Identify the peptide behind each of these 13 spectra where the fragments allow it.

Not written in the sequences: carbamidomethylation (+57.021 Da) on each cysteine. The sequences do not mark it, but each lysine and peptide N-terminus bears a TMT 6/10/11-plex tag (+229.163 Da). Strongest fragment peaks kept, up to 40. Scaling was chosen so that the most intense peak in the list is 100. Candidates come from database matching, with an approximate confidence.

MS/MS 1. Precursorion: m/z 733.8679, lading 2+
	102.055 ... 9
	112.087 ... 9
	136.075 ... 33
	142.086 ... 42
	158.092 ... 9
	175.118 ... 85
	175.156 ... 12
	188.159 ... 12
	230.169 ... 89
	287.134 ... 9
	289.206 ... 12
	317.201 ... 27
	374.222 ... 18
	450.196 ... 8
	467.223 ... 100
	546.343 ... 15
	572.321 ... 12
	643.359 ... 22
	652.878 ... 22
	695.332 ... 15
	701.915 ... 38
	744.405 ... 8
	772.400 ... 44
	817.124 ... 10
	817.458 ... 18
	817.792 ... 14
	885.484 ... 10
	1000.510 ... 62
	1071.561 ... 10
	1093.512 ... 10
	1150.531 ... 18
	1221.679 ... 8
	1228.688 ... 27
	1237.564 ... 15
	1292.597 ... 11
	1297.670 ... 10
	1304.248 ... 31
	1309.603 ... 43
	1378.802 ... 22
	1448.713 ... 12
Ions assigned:
y1	175.12
y3	467.22
y5	695.33
y9	1093.51
y10	1150.53
b1	317.20
b2	374.22
b4	572.32
b5	643.36
b6	772.40
b7	885.48
b8	1000.51
y1-NH3	158.09
y2-NH3	287.13
y3-NH3	450.20
a1	289.21
a6	744.41
Imm-E	102.06
Imm-R-NH3	112.09
Imm-Y	136.08
cleaved tag	230.17
Top candidate: SGPTAEIDYER, probability 99%
Modifications: only the fixed ones | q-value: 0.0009

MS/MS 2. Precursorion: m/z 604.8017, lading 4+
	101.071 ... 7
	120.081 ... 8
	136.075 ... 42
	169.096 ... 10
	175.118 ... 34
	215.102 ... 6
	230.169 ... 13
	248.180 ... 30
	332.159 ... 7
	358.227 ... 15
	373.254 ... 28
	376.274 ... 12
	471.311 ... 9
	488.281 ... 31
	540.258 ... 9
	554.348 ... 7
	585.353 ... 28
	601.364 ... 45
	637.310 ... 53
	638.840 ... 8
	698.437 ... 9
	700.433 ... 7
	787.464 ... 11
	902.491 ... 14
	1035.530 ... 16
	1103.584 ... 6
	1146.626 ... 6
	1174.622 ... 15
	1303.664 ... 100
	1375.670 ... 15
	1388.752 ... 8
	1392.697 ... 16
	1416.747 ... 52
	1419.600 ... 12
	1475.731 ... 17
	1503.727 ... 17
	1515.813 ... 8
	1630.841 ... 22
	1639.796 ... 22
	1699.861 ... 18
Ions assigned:
y1	175.12
y4	540.26
y5	637.31
b1	358.23
b2	471.31
b3	585.35
b4	698.44
b7	1035.53
b10	1375.67
b11	1503.73
a11	1475.73
internal PAY	332.16
Imm-Q	101.07
Imm-Y	136.08
cleaved tag	230.17
Top candidate: QLNLAIDPENQYLPAYMR with a calcium ion in place of two protons (+37.947 Da); the site is not settled, probability 90%

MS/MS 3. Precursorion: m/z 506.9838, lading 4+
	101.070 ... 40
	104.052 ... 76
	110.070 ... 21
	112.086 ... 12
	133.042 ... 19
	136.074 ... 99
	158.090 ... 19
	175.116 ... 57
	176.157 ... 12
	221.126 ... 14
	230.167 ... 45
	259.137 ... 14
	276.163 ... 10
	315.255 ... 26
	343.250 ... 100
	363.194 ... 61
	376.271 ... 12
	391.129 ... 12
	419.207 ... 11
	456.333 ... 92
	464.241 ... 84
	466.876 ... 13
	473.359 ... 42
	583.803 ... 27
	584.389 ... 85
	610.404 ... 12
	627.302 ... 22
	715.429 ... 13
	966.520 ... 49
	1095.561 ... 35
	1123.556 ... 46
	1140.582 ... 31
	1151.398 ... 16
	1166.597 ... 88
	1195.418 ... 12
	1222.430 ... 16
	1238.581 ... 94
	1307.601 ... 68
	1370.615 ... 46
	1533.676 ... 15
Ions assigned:
y1	175.12
y2	276.16
y3	363.19
y4	464.24
y5	627.30
b1	343.25
b2	456.33
b3	584.39
b4	715.43
b8	1123.56
b9	1238.58
y1-NH3	158.09
y2-NH3	259.14
y10-NH3	1222.43
a1	315.26
a8	1095.56
Imm-Q	101.07
Imm-M	104.05
Imm-R-NH3	112.09
Imm-C(cam)	133.04
Imm-Y	136.07
cleaved tag	230.17
Top candidate: LLQMAGIEDCYTSTR and a calcium ion in place of two protons (+37.947 Da), position not fixed by the fragments, probability 90%

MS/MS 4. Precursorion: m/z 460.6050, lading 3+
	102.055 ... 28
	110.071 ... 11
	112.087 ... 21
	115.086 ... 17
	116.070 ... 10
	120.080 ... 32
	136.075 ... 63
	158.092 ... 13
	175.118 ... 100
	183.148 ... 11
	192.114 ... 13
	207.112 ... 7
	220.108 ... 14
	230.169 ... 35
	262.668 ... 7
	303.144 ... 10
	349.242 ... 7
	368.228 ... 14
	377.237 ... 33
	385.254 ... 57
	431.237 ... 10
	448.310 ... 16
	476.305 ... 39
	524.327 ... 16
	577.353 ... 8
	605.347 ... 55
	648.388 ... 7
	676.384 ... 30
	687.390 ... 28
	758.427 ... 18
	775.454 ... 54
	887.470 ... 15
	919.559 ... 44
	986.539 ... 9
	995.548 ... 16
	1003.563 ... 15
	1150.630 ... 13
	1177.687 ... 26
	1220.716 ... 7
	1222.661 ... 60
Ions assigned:
y1	175.12
y3	385.25
y6	775.45
y8	1003.56
b1	377.24
b2	476.31
b3	605.35
b4	676.38
b6	995.55
y1-NH3	158.09
y3-NH3	368.23
y4-NH3	524.33
y4-NH3++	262.67
y5-NH3	687.39
y6-NH3	758.43
y7-NH3	887.47
y8-NH3	986.54
a1	349.24
a2	448.31
a3	577.35
a4	648.39
Imm-E	102.06
Imm-R-NH3	112.09
Imm-F	120.08
Imm-Y	136.08
cleaved tag	230.17
Top candidate: FVEAYRPIR, probability 99%
Modifications: only the fixed ones | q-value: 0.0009

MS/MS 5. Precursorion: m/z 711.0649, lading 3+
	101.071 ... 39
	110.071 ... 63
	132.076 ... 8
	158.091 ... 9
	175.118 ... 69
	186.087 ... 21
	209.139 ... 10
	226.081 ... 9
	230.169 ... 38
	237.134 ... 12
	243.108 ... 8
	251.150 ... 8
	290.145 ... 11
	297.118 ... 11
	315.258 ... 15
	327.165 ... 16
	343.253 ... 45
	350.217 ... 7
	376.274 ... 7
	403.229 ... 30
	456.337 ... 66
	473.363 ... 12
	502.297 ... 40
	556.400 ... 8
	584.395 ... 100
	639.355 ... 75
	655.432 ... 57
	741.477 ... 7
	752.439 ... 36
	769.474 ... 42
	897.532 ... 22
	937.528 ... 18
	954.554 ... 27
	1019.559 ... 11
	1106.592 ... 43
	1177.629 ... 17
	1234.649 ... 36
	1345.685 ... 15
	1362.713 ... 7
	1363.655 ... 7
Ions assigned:
y1	175.12
y2	290.15
y3	403.23
y4	502.30
y5	639.36
y6	752.44
y9	1019.56
y10	1106.59
y11	1177.63
y12	1234.65
y13	1362.71
b1	343.25
b2	456.34
b3	584.40
b4	655.43
b5	769.47
b6	897.53
b7	954.55
y1-NH3	158.09
y13-NH3	1345.69
b7-NH3	937.53
a1	315.26
a3	556.40
a5	741.48
internal AN	186.09
internal HV-CO	209.14
internal HV	237.13
internal NQ	243.11
internal IH	251.15
internal IHV	350.22
Imm-Q	101.07
Imm-H	110.07
cleaved tag	230.17
Top candidate: IIQANQGASN(-17.03)GIIHVIDR, probability 70%

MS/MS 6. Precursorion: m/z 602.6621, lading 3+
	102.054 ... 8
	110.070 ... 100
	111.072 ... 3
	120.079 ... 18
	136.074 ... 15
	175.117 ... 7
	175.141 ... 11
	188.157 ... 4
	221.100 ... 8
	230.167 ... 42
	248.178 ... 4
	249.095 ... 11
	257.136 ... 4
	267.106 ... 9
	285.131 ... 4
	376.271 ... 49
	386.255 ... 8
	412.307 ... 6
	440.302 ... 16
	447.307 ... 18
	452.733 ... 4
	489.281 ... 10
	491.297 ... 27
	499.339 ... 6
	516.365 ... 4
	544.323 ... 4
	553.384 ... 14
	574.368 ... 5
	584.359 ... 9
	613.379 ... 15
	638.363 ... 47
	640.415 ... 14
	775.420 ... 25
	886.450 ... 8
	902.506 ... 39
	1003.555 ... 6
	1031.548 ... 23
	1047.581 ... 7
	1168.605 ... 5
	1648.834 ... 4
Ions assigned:
y1	376.27
y2	491.30
y3	638.36
y4	775.42
y5++	452.73
b2	440.30
b3	553.38
b4	640.42
b6	902.51
b7	1031.55
b8	1168.61
y5-H2O	886.45
a2	412.31
a7	1003.56
internal EH-H2O	249.10
internal HF-CO	257.14
internal EH	267.11
internal HF	285.13
Imm-E	102.05
Imm-H	110.07
Imm-F	120.08
cleaved tag	230.17
Top candidate: PILSFDEHFDK, probability 99%
Modifications: only the fixed ones | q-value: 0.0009

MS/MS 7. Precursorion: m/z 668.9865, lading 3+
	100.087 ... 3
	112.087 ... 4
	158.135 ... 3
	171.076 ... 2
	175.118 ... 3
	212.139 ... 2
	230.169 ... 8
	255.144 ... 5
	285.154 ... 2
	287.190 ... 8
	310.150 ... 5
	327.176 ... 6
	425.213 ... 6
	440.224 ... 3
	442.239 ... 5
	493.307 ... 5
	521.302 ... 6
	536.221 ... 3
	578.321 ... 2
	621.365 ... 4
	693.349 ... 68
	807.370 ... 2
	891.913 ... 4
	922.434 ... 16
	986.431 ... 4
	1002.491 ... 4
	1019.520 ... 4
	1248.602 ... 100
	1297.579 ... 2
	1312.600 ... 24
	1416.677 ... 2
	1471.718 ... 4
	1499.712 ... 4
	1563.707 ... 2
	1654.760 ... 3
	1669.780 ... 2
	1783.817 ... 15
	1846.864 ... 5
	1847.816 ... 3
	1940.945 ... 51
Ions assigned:
y1	175.12
y4	442.24
y10	986.43
y13	1312.60
b1	287.19
b3	521.30
b4	578.32
b5	693.35
b8	1019.52
b13	1416.68
b14	1563.71
y2-NH3	255.14
y4-NH3	425.21
y10-CH4SO	922.43
y13-CH4SO	1248.60
y17-CH4SO	1654.76
b8-NH3	1002.49
b14-CH4SO	1499.71
b16-CH4SO	1669.78
a3	493.31
internal P(+15.99)GR	327.18
internal P(+15.99)GRP(+15.99)	440.22
Imm-R-NH3	112.09
cleaved tag	230.17
Top candidate: GPHGDP(+15.99)GRP(+15.99)GGP(+15.99)GM(+15.99)P(+15.99)GPR, probability 40%

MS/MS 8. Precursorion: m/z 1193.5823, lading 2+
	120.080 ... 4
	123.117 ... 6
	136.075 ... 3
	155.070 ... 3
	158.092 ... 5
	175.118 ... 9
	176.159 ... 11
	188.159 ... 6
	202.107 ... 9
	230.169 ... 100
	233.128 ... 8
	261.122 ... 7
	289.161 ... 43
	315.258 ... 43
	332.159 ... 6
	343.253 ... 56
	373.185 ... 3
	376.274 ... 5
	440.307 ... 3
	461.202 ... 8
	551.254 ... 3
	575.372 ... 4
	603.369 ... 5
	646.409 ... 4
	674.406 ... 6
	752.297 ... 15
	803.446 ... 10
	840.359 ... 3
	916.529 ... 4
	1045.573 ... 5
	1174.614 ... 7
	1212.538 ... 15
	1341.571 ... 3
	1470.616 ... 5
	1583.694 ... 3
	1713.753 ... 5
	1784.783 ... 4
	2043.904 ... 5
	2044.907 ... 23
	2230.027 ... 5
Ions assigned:
y1	175.12
y3	289.16
y5	551.25
y7	840.36
y10	1212.54
y11	1341.57
y12	1470.62
y13	1583.69
y17	2043.90
b1	343.25
b2	440.31
b3	603.37
b4	674.41
b5	803.45
b6	916.53
b7	1045.57
b8	1174.61
y1-NH3	158.09
y6-NH3	752.30
a1	315.26
a3	575.37
a4	646.41
internal PY-CO	233.13
internal PY	261.12
internal PYA	332.16
internal PFQ	373.19
internal PYAE	461.20
Imm-F	120.08
Imm-Y	136.08
cleaved tag	230.17
Top candidate: LPYAEIEEPFQAW(+31.99)FDGGR, probability 90%
Modifications: dioxidation on W13 | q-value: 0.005

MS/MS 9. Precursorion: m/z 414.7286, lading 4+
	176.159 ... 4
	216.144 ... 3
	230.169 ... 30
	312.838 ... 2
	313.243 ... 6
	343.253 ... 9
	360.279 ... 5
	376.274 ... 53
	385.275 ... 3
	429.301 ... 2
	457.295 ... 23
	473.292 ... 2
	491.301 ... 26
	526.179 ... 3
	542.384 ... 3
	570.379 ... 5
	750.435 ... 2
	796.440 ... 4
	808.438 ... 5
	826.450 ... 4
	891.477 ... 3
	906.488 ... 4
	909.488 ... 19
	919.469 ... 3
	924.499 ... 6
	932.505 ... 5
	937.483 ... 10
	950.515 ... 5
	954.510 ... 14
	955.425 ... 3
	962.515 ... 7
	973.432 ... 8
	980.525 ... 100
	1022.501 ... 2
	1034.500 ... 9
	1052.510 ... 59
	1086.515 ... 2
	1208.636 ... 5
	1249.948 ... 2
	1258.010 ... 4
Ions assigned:
y1	376.27
y2	491.30
y6	973.43
y7	1086.52
b1	343.25
b2	457.30
b3	570.38
b6	937.48
b7	1052.51
y2-H2O	473.29
y6-H2O	955.43
b6-H2O	919.47
b7-H2O	1034.50
a2	429.30
a3	542.38
a6	909.49
cleaved tag	230.17
Top candidate: INLLSEDLDK plus a calcium ion in place of two protons (+37.947 Da), site not determined, probability 90%

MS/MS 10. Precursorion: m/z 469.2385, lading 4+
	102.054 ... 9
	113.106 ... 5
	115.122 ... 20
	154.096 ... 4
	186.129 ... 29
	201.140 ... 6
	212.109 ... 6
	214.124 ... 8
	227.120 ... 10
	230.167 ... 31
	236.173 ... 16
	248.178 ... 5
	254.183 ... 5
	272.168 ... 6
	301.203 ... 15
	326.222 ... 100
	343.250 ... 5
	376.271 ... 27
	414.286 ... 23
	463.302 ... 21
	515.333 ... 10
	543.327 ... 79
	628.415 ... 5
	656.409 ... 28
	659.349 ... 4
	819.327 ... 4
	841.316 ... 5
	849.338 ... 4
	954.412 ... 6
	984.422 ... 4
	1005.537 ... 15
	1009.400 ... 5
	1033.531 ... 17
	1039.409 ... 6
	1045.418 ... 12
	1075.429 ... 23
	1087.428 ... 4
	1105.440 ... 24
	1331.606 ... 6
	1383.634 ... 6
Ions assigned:
y1	376.27
y2	463.30
y7	1105.44
y9	1331.61
b1	301.20
b2	414.29
b3	543.33
b4	656.41
b7	1033.53
y7-H2O	1087.43
a3	515.33
a4	628.42
a7	1005.54
Imm-E	102.05
cleaved tag	230.17
Top candidate: ALELLPEMSCSK plus a calcium ion in place of two protons (+37.947 Da), site not determined, probability 90%

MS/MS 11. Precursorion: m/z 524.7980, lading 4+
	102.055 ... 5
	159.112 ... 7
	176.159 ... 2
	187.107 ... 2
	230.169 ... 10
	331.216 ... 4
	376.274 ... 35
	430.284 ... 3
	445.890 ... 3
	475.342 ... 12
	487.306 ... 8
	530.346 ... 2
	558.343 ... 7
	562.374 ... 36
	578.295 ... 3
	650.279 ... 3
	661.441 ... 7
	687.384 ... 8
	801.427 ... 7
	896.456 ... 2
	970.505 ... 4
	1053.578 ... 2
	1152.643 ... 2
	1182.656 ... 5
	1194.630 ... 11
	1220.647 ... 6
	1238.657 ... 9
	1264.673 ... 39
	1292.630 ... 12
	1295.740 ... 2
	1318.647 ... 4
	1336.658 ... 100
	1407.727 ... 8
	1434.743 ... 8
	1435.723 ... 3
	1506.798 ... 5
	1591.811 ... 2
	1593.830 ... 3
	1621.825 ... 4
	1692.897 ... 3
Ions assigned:
y1	376.27
y2	475.34
y3	562.37
y4	661.44
y7	970.51
y9	1182.66
y10	1295.74
b1	331.22
b2	430.28
b3	487.31
b4	558.34
b5	687.38
b6	801.43
b11	1336.66
b12	1435.72
b14	1621.83
y6-NH3	896.46
b11-H2O	1318.65
a4	530.35
a12	1407.73
a14	1593.83
internal VS-CO	159.11
internal VS	187.11
Imm-E	102.06
cleaved tag	230.17
Top candidate: TVGAENLVIGDVVSVK, carrying a calcium ion in place of two protons (+37.947 Da) at an undetermined site, probability 90%

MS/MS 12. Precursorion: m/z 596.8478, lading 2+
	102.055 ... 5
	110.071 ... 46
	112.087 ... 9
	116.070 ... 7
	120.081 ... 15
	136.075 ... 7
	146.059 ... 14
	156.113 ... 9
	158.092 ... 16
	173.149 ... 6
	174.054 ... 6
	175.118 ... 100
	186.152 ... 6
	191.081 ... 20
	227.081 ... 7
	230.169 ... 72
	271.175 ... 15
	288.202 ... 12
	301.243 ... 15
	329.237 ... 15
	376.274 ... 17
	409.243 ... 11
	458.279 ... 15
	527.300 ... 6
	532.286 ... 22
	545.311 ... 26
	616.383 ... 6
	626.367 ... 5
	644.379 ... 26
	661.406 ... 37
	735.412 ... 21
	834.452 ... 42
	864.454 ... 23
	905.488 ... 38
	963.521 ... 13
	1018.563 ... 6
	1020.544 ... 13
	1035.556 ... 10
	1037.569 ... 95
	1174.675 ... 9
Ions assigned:
y1	175.12
y2	288.20
y6	735.41
y7	864.45
b1	329.24
b2	458.28
b3	545.31
b4	644.38
b5	834.45
b6	905.49
y1-NH3	158.09
y2-NH3	271.18
y4-NH3	532.29
b3-H2O	527.30
b4-H2O	626.37
a1	301.24
a4	616.38
Imm-E	102.06
Imm-R-NH3	112.09
cleaved tag	230.17
Top candidate: VESVW(+3.99)ALR, probability 90%
Modifications: oxidation to kynurenine on W5 | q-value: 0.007

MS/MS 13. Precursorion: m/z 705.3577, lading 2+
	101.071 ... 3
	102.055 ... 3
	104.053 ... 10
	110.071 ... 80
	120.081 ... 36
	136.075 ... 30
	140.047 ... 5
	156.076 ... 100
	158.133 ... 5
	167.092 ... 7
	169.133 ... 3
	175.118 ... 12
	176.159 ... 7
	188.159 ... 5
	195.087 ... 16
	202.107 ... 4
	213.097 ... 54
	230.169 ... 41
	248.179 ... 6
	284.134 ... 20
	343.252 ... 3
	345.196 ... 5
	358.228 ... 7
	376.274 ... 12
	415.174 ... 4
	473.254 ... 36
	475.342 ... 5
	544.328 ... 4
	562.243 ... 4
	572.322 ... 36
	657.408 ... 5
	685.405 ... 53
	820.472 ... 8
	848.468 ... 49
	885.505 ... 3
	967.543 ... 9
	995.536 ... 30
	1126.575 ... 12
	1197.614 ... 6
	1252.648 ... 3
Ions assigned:
y1	156.08
y2	213.10
y3	284.13
y4	415.17
y5	562.24
b1	358.23
b2	473.25
b3	572.32
b4	685.41
b5	848.47
b6	995.54
b7	1126.58
b8	1197.61
y2-H2O	195.09
a3	544.33
a4	657.41
a5	820.47
a6	967.54
Imm-Q	101.07
Imm-M	104.05
Imm-H	110.07
Imm-F	120.08
Imm-Y	136.08
cleaved tag	230.17
Top candidate: QDVIYFMAGH, probability 99%
Modifications: only the fixed ones | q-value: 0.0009

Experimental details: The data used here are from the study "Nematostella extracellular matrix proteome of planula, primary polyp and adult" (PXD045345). Species: Nematostella vectensis. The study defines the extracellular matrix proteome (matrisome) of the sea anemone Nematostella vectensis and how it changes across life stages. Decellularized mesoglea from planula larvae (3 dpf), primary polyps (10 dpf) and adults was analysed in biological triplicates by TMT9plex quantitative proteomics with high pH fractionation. Enzymatic digestion was performed using trypsin. MS/MS acquired on Q Exactive.